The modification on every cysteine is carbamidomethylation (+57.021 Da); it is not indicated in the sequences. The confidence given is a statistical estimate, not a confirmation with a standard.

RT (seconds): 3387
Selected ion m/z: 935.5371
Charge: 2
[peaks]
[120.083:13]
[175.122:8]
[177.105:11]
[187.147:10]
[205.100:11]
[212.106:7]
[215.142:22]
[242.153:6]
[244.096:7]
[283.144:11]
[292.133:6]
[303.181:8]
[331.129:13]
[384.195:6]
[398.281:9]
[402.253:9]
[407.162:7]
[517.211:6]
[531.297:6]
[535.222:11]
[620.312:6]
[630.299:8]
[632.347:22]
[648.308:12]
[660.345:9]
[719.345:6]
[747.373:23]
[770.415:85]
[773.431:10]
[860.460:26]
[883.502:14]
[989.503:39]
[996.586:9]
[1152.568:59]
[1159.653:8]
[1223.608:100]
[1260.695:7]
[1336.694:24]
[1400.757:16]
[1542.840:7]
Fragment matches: 770.42 is y7; 883.50 is y8; 996.59 is y9; 1159.65 is y10; 1260.70 is y11; 1542.84 is y14; 215.14 is b2; 187.15 is a2; 283.14 is int PNA; 384.20 is int PNAT; 660.35 is int PNATYL
Matches:
#1 TLLPNATYLLPPAQTEK (probable, 90%)
Calculated monoisotopic mass: 1869.0248 Da | Precursor error: +18.6 ppm | Matched intensity: 28% | Cleavages seen: 7 of 16 | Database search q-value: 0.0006 | Protein: Rqc2 homolog RqcH (fbnA, A0A1D2KVW8) | Position in protein: 155-171 | Neutral mass: 1869.060 Da
Looks chimeric with: GFSDQIAYEIDTEVQR/2 at m/z 935.96, with 175.12 is y1; 205.10 is b2; 292.13 is b3; 303.18 is y2; 402.25 is y3; 407.16 is b4; 531.30 is y4; 535.22 is b5; 632.35 is y5; 648.31 is b6; 719.35 is b7; 747.37 is y6; 860.46 is y7; 989.50 is y8; 1152.57 is y9; 1223.61 is y10; 1336.69 is y11

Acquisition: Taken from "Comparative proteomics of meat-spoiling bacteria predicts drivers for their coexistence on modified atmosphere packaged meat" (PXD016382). The sample: material: bacterial cells; medium: meat simulation medium; time: exponential growth phase. Digestion protease: trypsin. Mass spectrometer Q Exactive HF-X, fragmentation HCD.